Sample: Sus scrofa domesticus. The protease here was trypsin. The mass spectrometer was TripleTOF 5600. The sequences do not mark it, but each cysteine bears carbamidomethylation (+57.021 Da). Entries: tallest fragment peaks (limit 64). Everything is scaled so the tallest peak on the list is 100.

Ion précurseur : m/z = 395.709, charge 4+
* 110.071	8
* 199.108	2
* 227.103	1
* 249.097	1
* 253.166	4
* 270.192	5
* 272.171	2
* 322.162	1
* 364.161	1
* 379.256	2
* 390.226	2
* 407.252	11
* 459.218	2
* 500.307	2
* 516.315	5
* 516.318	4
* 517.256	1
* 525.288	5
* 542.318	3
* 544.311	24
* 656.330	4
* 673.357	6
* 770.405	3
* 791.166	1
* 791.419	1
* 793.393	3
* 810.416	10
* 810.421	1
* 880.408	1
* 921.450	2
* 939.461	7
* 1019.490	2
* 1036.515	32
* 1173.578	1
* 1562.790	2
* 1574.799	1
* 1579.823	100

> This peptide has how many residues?
Peptide length = 13 residues.

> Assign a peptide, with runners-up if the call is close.
1. IRHHPEHMGGRPR [0.99]

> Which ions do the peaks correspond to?
imm(H) at 110.07, PE-CO internal at 199.11, PE internal at 227.10, b2-NH3 at 253.17, b2 at 270.19, y2 at 272.17, HPE internal at 364.16, a3 at 379.26, b3-NH3 at 390.23, b3 at 407.25, a4 at 516.32, y5-NH3 at 525.29, y5 at 542.32, b4 at 544.31, y6-NH3 at 656.33, y6 at 673.36, b6 at 770.41, y7-NH3 at 793.39, y7 at 810.42, y8-H2O at 921.45, y8 at 939.46, y9-NH3 at 1019.49, y9 at 1036.52, y10 at 1173.58, prec at 1579.82